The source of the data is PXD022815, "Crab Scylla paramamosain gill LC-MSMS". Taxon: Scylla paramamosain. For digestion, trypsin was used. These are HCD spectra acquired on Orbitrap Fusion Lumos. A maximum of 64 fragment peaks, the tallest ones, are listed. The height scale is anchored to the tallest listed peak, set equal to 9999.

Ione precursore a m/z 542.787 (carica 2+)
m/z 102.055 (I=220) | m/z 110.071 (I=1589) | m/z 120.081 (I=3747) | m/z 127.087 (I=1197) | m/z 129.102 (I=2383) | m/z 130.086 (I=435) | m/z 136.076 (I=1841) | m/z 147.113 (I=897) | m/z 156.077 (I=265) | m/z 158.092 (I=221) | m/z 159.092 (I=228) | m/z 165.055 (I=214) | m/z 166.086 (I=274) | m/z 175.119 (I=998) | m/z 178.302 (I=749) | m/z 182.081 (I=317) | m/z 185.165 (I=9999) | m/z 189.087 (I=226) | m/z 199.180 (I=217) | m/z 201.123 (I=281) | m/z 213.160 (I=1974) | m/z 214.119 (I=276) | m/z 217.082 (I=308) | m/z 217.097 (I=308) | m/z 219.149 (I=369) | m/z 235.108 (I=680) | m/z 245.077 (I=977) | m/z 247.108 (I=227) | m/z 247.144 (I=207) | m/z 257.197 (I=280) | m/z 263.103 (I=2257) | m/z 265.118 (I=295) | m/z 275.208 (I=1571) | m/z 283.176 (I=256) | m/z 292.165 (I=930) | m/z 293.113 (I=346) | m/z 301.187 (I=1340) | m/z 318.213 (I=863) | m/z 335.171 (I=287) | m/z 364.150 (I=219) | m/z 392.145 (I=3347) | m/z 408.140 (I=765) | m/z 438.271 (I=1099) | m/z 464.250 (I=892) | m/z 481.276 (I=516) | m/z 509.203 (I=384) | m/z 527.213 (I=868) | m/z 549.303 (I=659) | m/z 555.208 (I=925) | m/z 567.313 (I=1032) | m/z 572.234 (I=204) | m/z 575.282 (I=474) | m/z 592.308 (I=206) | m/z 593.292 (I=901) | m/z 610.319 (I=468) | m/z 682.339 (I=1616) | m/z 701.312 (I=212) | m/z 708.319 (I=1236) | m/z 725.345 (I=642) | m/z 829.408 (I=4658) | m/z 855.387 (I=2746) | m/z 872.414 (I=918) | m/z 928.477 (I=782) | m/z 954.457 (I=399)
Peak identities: y1 147.113 | y2 318.213 | y3 481.276 | y4 610.319 | y5 725.345 | y6 872.414 | b2 213.160 | y1-H2O 129.102 | y1-NH3 130.086 | y2-NH3 301.187 | y3-NH3 464.250 | y4-H2O 592.308 | y4-NH3 593.292 | y5-NH3 708.319 | y6-NH3 855.387 | y7-NH3 954.457 | a2 185.165 | DE-CO internal 217.082 | VF-CO internal 219.149 | FD-CO internal 235.108 | DE internal 245.077 | VF internal 247.144 | FD internal 263.103 | EY-CO internal 265.118 | EY internal 293.113 | YK(carb) internal 335.171 | FDE internal 392.145 | DEY internal 408.140 | FDEY internal 555.208 | imm(E) 102.055 | imm(F) 120.081 | imm(Y) 136.076
Peptide matches: {"LVFDEYK(carb)K": "80%"}
Neutral mass: 1083.559 Da